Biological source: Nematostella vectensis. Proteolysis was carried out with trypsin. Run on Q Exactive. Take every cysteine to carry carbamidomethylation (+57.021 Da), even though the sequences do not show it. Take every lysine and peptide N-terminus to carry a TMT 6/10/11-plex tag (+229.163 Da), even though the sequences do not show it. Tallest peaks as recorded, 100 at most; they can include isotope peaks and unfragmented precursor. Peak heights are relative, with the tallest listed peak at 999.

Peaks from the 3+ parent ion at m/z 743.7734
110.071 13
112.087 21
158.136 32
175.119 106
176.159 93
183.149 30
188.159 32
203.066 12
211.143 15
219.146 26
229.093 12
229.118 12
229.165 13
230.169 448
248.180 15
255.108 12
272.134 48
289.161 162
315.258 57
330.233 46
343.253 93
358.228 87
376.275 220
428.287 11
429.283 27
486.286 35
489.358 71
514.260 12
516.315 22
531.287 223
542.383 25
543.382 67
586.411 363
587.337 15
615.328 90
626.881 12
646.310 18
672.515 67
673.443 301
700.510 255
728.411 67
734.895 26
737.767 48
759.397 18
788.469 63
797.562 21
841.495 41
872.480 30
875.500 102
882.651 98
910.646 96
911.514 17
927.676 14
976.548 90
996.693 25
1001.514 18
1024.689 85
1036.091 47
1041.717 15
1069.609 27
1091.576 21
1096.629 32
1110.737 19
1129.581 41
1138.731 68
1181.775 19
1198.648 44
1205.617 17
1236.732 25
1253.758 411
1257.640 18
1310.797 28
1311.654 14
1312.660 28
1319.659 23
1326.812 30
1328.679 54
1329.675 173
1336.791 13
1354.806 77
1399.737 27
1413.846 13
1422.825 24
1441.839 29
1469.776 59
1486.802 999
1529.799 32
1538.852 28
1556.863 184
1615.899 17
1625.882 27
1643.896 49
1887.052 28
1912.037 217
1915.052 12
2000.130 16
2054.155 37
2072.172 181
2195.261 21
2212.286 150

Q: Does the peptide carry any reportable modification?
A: Modifications to report: none.

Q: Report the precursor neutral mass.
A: From (m/z − 1.00728) × 3 we get 2228.298 Da.

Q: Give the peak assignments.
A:
m/z 376.28: y1+ +K
m/z 489.36: y2+ +L
m/z 586.41: y3+ +P
m/z 673.44: y4+ +S
m/z 788.47: y5+ +D
m/z 875.50: y6+ +S
m/z 976.55: y7+ +T
m/z 1091.58: y8+ +D
m/z 1205.62: y9+ +N
m/z 1319.66: y10+ +N
m/z 1529.80: y12+ +PI
m/z 1887.05: y13+ +K
m/z 343.25: b1+ +I
m/z 700.51: b2+ +K
m/z 797.56: b3+ +P
m/z 910.65: b4+ +I
m/z 1024.69: b5+ +N
m/z 1138.73: b6+ +N
m/z 1253.76: b7+ +D
m/z 1354.81: b8+ +T
m/z 1441.84: b9+ +S
m/z 1556.86: b10+ +D
m/z 1643.90: b11+ +S
m/z 1236.73: b7-NH3+
m/z 1336.79: b8-H2O+
m/z 1538.85: b10-H2O+
m/z 1625.88: b11-H2O+
m/z 315.26: a1+
m/z 672.52: a2+
m/z 882.65: a4+
m/z 996.69: a5+
m/z 1110.74: a6+
m/z 1326.81: a8+
m/z 1413.85: a9+
m/z 1615.90: a11+
m/z 737.77: parent-H2O+++
m/z 230.17: cleaved tag

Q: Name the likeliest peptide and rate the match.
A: IKPINNDTSDSPLK
Match probability: 0.99
Other candidates: n/a

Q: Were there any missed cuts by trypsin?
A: Count: 0.

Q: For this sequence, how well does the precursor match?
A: Theory gives m/z 743.7734; the error is then -0.1 ppm.